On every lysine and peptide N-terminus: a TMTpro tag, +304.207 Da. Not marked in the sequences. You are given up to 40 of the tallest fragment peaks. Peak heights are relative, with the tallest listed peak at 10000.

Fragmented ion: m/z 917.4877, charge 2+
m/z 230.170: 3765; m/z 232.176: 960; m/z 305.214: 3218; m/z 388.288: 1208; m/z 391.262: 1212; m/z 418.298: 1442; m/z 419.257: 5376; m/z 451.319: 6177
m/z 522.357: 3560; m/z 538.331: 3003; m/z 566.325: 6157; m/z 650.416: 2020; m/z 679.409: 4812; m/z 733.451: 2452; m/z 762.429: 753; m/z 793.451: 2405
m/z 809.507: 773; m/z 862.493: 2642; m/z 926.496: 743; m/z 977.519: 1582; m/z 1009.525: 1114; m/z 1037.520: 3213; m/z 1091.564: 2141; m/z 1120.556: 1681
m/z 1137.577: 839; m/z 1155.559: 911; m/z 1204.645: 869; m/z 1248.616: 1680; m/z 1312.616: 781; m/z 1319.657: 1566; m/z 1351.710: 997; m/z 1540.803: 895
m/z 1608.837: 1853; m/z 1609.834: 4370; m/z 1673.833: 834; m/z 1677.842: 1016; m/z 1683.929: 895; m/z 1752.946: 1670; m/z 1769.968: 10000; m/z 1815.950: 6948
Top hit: NFINDEM[+15.9949]QAK, probability 99%
Mods: oxidation on M7
Chemical formula: C67[13C]14H130N16[15N]4O25S
Calculated monoisotopic mass: 1832.9588 Da
Error: +1.1 ppm
Share of listed intensity explained: 61%
Bonds covered: 9 of 9
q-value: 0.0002
Protein: Protein-L-isoaspartate O-methyltransferase domain-containing protein 1 (Pcmtd1, P59913)
Location: 257-266
Protein's organism: Mus musculus
Neutral mass: 1832.961 Da
Labelled peaks:
y_1	451.319
y_2	522.357
y_3	650.416
y_5	926.496
y_7	1155.559
b_1	419.257
b_2	566.325
b_3	679.409
b_4	793.451
b_6	1037.520
b_8	1312.616
y_4-CH4SO	733.451
y_5-CH4SO	862.493
y_6-CH4SO	977.519
y_7-CH4SO	1091.564
y_8-CH4SO	1204.645
y_9-CH4SO	1351.710
b_7-CH4SO	1120.556
b_8-CH4SO	1248.616
b_9-CH4SO	1319.657
a_1	391.262
a_2	538.331
a_6	1009.525
tag ion	305.214

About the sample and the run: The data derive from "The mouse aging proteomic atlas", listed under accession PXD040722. This one is from Mus musculus. Sample details: strain: C57BL/6J; genotype: wild type; mixed in run: ages 6, 15, 24 and 30 months. The digest was prepared with trypsin. Analysis was carried out on Orbitrap Fusion Lumos.